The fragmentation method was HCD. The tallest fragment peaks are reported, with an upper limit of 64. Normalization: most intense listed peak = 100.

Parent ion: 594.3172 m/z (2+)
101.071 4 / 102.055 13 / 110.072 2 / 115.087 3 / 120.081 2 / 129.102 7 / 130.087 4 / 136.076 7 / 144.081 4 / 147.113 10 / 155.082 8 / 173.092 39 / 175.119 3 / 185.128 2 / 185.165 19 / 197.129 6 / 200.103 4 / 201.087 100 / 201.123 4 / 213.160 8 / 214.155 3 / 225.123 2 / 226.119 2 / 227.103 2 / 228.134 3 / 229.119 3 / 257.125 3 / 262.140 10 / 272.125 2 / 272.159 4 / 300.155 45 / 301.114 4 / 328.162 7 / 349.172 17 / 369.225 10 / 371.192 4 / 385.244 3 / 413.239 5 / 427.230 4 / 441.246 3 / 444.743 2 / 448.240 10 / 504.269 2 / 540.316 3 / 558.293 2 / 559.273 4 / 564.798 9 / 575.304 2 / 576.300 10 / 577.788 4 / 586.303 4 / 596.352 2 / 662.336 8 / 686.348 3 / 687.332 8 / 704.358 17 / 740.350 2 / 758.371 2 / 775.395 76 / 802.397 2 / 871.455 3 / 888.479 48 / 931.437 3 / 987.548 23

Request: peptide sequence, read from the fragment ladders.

A precursor at m/z 594.3172 with charge 2+ means a neutral mass of 1186.620 Da.

y ions read from the C-terminal end; the starting point is water plus a proton (19.018):
y1 147.113: +128.095 = K
y2 262.140: +115.027 = D
y3 349.172: +87.032 = S
y4 448.240: +99.068 = V
y5 576.300: +128.060 = Q
y6 704.358: +128.058 = Q
y7 775.395: +71.037 = A
y8 888.479: +113.084 = L/I
y9 987.548: +99.069 = V
What is left from the last y ion to MH+: 200.08 = a gap that may be A + E (this step gives no order)

b series (read from the N-terminus; start 1.007, a proton):
b2 201.087: +200.080 = a gap that may be A + E (this step gives no order)
b3 300.155: +99.068 = V
b4 413.239: +113.084 = L/I

So far the sequence reads [gap 200.080]VLAQQVSDK, with masses in place of the unread parts. L = Leu or Ile.

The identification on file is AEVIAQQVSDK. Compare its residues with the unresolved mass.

200.080 Da is AE, whose residues add up to 200.080.
Its calculated mass is 1186.619 Da, and the precursor gives 1186.620.

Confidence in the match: very strong
Fragment matches:
y1 147.113
y2 262.140
y3 349.172
y4 448.240
y5 576.300
y6 704.358
y7 775.395
y8 888.479
y8^2 444.743
y9 987.548
b2 201.087
b3 300.155
b4 413.239
y1-18 129.102
y1-17 130.087
y5-18 558.293
y5-17 559.273
y6-18 686.348
y6-17 687.332
y7-17 758.371
y8-17 871.455
a2 173.092
a3 272.159
a4 385.244
internal-IA 185.128
internal-VI-28 185.165
internal-AQ 200.103
internal-EV-28 201.123
internal-VI 213.160
internal-QV 228.134
internal-EV 229.119
internal-QQ 257.125
internal-AQQ 328.162
internal-AQQV 427.230
internal-IAQQ 441.246
Imm-Q 101.071
Imm-E 102.055